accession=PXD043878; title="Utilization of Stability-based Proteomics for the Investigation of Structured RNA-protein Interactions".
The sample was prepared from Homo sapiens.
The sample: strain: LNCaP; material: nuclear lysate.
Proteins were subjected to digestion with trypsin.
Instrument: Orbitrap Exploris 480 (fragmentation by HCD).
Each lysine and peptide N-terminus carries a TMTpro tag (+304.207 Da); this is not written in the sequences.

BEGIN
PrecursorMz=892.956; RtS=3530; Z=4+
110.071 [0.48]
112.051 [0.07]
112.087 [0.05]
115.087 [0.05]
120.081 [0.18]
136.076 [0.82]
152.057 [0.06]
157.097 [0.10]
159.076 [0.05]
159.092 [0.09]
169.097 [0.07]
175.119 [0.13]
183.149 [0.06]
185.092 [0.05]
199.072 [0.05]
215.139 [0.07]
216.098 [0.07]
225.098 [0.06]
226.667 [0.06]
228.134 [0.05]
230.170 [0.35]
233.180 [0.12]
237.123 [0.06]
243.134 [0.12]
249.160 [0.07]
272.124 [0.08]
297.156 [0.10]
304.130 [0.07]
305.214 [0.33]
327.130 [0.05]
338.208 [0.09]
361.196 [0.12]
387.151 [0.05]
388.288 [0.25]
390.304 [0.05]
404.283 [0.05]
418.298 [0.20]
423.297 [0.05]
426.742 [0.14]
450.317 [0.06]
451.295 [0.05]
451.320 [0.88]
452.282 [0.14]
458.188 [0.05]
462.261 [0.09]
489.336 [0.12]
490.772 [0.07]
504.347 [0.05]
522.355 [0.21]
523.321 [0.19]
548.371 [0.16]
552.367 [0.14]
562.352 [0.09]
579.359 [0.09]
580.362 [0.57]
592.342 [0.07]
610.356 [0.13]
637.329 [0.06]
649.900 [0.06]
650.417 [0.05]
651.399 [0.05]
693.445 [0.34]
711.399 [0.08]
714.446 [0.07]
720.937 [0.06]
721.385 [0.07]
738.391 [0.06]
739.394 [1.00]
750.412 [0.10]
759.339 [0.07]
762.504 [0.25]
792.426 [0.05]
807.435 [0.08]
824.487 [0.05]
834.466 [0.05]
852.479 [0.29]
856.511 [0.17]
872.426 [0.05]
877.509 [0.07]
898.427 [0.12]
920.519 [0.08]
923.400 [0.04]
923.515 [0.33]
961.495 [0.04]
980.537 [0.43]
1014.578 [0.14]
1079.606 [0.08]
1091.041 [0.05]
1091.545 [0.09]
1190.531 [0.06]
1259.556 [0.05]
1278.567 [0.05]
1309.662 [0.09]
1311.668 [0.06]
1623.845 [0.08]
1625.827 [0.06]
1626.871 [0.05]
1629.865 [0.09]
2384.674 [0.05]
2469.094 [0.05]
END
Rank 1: FASEIAGVDDLGTTGRGNDM(ox)QVGTYIEK
How sure: confident, 99%
PTMs: oxidation on M20
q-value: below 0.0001
From protein: NADH-ubiquinone oxidoreductase 75 kDa subunit, mitochondrial (NDUFS1, P28331)
Residues: 185-212
Protein's organism: Homo sapiens
Neutral mass: 3567.795 Da
Residues whose order the peaks leave open: L11-D19, M20-V22, G23-T24
Ions assigned:
| m/z | ion |
|---|---|
| 739.394 | b(4) |
| 451.320 | y(1) |
| 136.076 | Imm-Y |
| 580.362 | y(2) |
| 980.537 | b(7) |
| 693.445 | y(3) |
| 305.214 | cleaved tag |
| 923.515 | b(6) |
| 852.479 | b(5) |
| 523.321 | b(2) |
| 120.081 | Imm-F |
| 856.511 | y(4) |
| 452.282 | b(1) |
| 1014.578 | y(6) |
| 610.356 | b(3) |
| 243.134 | int EI |
| 157.097 | int GV |
| 1309.662 | b(10) |
| 1091.545 | b(19)^2 M+1 |
| 562.352 | y(2)-H2O |
| 711.399 | a(4) |
| 1079.606 | b(8) |
| 272.124 | int GVD |
| 721.385 | b(4)-H2O |
| 592.342 | b(3)-H2O |
| 215.139 | int EI-CO |
| 387.151 | int GVDD |
| 824.487 | a(5) |
| 834.466 | b(5)-H2O |
| 159.076 | int AS |
| 228.134 | int QV |
| 112.087 | Imm-R-NH3 |
| 1091.041 | b(19)^2 |